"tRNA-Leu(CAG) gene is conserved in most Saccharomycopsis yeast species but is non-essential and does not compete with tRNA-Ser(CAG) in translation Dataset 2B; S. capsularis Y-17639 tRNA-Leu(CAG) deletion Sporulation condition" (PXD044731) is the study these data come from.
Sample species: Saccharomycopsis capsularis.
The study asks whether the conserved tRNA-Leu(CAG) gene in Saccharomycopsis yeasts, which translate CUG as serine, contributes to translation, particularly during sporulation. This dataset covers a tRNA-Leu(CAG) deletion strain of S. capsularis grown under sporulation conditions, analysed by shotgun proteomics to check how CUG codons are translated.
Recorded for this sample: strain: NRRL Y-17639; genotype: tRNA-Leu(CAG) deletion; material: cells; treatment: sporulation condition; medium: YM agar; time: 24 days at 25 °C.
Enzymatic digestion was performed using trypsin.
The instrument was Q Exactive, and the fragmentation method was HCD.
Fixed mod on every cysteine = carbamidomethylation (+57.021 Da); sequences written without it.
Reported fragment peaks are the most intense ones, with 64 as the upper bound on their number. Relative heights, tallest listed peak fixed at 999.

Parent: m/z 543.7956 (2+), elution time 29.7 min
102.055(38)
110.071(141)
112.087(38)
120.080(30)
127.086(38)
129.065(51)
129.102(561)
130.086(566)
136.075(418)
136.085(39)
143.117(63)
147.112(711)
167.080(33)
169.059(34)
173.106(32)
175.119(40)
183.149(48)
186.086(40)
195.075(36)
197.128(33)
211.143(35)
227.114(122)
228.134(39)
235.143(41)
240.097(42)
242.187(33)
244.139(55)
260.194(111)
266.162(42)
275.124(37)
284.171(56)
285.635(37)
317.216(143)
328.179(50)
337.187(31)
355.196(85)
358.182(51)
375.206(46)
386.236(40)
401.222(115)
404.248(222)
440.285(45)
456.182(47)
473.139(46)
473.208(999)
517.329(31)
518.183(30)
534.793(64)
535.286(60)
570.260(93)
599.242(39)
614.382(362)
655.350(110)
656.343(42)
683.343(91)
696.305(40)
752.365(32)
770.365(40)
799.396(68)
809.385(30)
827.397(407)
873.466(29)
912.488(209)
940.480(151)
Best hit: SRNDPISGLK
How sure: 99%
Also possible: n/a
Modified residues: none
Formula: C45H79N15O16
Calculated mass: 1085.5829 Da
Mass error: -5.8 ppm
Share of listed intensity explained: 75%
Bond coverage: 8 of 9
Source protein: Pyruvate dehydrogenase E1 component subunit alpha (DASC09_014810, A0AAV5QHQ6)
Residues: 314-323
Neutral mass: 1085.577 Da
Order not shown by the fragments: S1-R2
Identified fragments: 112.087 -> immonium R-NH3 | 129.102 -> y1-H2O | 130.086 -> y1-NH3 | 147.112 -> y1 | 183.149 -> PI-CO internal | 211.143 -> PI internal | 227.114 -> b2-NH3 | 242.187 -> y2-H2O | 244.139 -> b2 | 260.194 -> y2 | 285.635 -> b5²⁺ | 317.216 -> y3 | 355.196 -> PISG internal | 358.182 -> b3 | 386.236 -> y4-H2O | 404.248 -> y4 | 456.182 -> b4-NH3 | 473.208 -> b4 | 517.329 -> y5 | 534.793 -> parent-H2O²⁺ | 535.286 -> parent-NH3²⁺ | 570.260 -> b5 | 614.382 -> y6 | 655.350 -> a6 | 683.343 -> b6 | 752.365 -> b7-H2O | 799.396 -> a8 | 809.385 -> b8-H2O | 827.397 -> b8 | 912.488 -> a9 | 940.480 -> b9